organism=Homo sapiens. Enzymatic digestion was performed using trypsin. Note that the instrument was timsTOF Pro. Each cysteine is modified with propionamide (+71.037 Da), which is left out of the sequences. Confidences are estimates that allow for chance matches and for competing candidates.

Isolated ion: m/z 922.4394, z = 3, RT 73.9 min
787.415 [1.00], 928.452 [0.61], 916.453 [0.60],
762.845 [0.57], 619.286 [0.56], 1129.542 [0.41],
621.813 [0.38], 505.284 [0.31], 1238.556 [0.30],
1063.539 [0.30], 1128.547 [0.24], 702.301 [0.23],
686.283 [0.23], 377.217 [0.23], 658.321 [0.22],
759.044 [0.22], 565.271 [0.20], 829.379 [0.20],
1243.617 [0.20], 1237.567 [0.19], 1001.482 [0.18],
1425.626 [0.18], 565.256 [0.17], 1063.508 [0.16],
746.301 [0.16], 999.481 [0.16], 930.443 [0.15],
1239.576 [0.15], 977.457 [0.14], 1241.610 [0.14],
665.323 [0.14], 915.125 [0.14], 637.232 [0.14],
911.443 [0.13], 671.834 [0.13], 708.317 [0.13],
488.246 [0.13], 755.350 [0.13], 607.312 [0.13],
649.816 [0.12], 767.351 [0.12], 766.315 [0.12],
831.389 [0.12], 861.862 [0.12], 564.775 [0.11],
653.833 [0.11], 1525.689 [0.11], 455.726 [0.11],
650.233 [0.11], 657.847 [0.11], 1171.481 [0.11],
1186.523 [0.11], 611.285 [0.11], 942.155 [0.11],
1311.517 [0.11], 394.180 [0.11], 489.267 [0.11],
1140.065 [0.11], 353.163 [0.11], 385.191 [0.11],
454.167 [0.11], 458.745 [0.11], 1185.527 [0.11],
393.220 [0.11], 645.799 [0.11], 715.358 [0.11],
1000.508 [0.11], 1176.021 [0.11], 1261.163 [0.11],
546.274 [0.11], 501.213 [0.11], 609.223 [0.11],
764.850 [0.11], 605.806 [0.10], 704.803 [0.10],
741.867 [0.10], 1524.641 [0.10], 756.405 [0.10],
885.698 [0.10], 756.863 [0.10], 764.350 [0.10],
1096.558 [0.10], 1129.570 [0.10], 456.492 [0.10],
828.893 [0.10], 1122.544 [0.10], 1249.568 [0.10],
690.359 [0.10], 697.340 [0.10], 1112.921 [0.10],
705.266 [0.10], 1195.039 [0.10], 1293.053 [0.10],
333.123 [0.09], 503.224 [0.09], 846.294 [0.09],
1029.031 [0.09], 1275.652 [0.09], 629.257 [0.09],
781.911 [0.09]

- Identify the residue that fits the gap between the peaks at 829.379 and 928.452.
  The distance between the peaks is 99.073, which fits the residue mass of valine (V), 99.068.

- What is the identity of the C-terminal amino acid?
  Lysine, i.e. K.

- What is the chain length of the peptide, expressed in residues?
  24 residues.

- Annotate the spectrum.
  787.415 → y7
928.452 → b8
916.453 → y8
762.845 → y13(2+)
619.286 → y10(2+)
505.284 → y4
1063.539 → y9
1128.547 → b10
377.217 → y3
829.379 → b7
1237.567 → y10
999.481 → b9
1241.610 → b11
911.443 → b8-NH3
671.834 → b12(2+)
488.246 → y4-NH3
564.775 → b10(2+)
455.726 → b8-H2O(2+)
1186.523 → b21-NH3(2+)
645.799 → y11-H2O(2+)
501.213 → b4
690.359 → y6
1195.039 → b21(2+)
629.257 → b5

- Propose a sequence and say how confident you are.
  AYHEQLSVAEITN[Deamidated]ACFEPANQMVK
Match probability: 0.90
Competing matches: AYHEQLSVAEITNACFEPANQMVK selected as M+1 (0.10)
A deamidated peptide is hard to tell from a heavier isotope of the unmodified one.

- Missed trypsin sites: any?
  No missed sites.

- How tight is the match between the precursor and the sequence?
  Compared with the calculated m/z (922.4352), the error amounts to +4.6 ppm.